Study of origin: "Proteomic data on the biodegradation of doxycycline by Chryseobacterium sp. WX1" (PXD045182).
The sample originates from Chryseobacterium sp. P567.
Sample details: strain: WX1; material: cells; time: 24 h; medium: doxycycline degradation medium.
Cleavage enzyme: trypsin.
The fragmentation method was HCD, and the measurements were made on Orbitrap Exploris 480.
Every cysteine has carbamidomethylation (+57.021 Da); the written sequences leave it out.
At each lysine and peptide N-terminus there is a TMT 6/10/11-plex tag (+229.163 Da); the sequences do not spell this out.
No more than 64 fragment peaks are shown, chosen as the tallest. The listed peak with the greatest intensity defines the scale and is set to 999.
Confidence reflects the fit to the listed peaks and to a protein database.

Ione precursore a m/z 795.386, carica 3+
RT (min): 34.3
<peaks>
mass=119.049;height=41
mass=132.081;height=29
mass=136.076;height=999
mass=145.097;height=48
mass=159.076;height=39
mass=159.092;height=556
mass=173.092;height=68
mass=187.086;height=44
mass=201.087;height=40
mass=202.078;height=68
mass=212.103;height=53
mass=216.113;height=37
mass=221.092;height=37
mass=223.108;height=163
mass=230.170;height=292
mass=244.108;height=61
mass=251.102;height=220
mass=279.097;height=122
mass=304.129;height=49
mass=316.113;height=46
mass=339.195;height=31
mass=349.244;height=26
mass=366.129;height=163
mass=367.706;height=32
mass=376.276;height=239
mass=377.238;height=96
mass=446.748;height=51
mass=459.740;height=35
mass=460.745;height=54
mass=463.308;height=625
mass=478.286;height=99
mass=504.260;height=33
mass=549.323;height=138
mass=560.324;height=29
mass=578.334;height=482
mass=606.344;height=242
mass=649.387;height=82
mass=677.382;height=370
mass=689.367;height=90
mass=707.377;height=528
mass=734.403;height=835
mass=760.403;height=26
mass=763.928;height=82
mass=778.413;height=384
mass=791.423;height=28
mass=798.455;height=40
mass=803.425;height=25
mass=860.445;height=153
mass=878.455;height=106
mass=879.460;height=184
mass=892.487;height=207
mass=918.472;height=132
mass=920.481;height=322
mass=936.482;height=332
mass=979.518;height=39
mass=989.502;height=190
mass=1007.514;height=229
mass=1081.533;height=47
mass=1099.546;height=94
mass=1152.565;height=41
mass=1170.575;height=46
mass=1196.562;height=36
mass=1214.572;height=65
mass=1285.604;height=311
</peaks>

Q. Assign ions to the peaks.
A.
376.28 y1 +K
463.31 y2 +S
578.33 y3 +D
707.38 y4 +E
778.41 y5 +A
879.46 y6 +T
936.48 y7 +G
1099.55 y8 +Y
1214.57 y9 +D
377.24 b1 +F
478.29 b2 +T
549.32 b3 +A
606.34 b4 +G
677.38 b5 +A
734.40 b6 +G
920.48 b7 +W
1007.51 b8 +S
1170.58 b9 +Y
1285.60 b10 +D
560.32 y3-H2O
689.37 y4-H2O
760.40 y5-H2O
918.47 y7-H2O
459.74 y7-H2O++
1081.53 y8-H2O
1196.56 y9-H2O
989.50 b8-H2O
1152.57 b9-H2O
349.24 a1
649.39 a5
892.49 a7
979.52 a8
145.10 internal TA-CO
159.08 internal GT
173.09 internal TA
201.09 internal AE
216.11 internal GW-CO
221.09 internal YG
223.11 internal SY-CO
244.11 internal GW
251.10 internal SY
279.10 internal YD
316.11 internal AED
366.13 internal SYD
136.08 imm Y
159.09 imm W
230.17 whole tag

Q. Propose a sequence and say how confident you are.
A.
#1 FTAGAGWSYDYGTAEDSK: 0.99

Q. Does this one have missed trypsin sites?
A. The peptide contains none.

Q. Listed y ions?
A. y1, y2, y3, y4, y5, y6, y7, y8 and y9.

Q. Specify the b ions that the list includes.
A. b1, b2, b3, b4, b5, b6, b7, b8, b9 and b10.

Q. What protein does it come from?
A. prolyl oligopeptidase (EU348_13480, A0A411DP54, Chryseobacterium indologenes), residues 588 to 605 (other genes whose proteins hold it: 1).